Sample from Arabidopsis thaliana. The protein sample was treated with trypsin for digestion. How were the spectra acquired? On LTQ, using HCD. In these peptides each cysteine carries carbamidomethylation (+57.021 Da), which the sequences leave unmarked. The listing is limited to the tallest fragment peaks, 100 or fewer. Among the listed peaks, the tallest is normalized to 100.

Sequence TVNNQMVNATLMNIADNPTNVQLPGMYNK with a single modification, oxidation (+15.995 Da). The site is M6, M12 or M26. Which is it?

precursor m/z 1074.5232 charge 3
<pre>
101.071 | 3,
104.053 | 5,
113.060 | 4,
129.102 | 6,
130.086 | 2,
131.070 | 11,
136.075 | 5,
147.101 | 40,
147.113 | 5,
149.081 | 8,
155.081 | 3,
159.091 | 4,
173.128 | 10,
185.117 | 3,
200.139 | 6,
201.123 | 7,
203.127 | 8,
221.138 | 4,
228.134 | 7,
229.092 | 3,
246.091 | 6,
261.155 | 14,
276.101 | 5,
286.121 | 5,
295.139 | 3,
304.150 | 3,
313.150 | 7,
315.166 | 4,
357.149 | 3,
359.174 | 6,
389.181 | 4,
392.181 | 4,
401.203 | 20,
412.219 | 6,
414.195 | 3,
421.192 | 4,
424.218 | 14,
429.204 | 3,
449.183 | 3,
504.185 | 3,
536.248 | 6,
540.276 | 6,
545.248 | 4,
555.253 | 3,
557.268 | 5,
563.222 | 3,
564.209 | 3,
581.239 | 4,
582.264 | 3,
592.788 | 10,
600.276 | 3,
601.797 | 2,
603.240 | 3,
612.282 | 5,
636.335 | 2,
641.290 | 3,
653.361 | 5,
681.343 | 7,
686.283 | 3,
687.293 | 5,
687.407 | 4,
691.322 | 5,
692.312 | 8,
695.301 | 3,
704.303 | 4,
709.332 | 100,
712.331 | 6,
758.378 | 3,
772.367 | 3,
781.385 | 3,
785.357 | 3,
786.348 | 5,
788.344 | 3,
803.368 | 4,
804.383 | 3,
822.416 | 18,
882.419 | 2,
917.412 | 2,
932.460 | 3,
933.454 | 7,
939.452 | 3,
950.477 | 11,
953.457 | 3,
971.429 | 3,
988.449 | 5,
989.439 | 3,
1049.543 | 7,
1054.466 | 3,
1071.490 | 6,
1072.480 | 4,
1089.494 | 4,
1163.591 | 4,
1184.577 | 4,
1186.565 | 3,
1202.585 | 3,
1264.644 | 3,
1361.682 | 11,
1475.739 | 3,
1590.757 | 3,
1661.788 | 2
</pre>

M6 is the modified position, so the peptide reads TVNNQM(+15.99)VNATLMNIADNPTNVQLPGMYNK. Putting the modification on M6 matches b6 at 704.303, b7 at 803.368 and b9 at 988.449; putting it on M12 does not. M6 accounts for y6 at 709.332, y7 at 822.416 and y12 at 1361.682, which M26 cannot do.

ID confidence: 99%
Assignments: [(147.113, "y1"), (261.155, "y2"), (424.218, "y3"), (555.253, "y4"), (612.282, "y5"), (709.332, "y6"), (822.416, "y7"), (950.477, "y8"), (1049.543, "y9"), (1163.591, "y10"), (1264.644, "y11"), (1361.682, "y12"), (681.343, "y12^2"), (1475.739, "y13"), (1590.757, "y14"), (1661.788, "y15"), (201.123, "b2"), (315.166, "b3"), (429.204, "b4"), (557.268, "b5"), (704.303, "b6"), (803.368, "b7"), (917.412, "b8"), (988.449, "b9"), (1089.494, "b10"), (1202.585, "b11"), (129.102, "y1-H2O"), (130.086, "y1-NH3"), (692.312, "y6-NH3"), (933.454, "y8-NH3"), (686.283, "b6-H2O"), (785.357, "b7-H2O"), (786.348, "b7-NH3"), (971.429, "b9-NH3"), (1071.490, "b10-H2O"), (1072.480, "b10-NH3"), (1184.577, "b11-H2O"), (173.128, "a2"), (155.081, "int. PG"), (200.139, "int. NI-CO"), (228.134, "int. NI"), (229.092, "int. NN"), (246.091, "int. MN"), (276.101, "int. QM(+15.99)"), (286.121, "int. PGM"), (295.139, "int. NPT-H2O"), (313.150, "int. NPT"), (357.149, "int. NNQ"), (359.174, "int. LMN"), (412.219, "int. PTNV"), (414.195, "int. NIAD"), (449.183, "int. PGMY"), (504.185, "int. NNQM(+15.99)"), (540.276, "int. PTNVQ"), (653.361, "int. PTNVQL"), (101.071, "imm(Q)"), (104.053, "imm(M)"), (136.075, "imm(Y)")]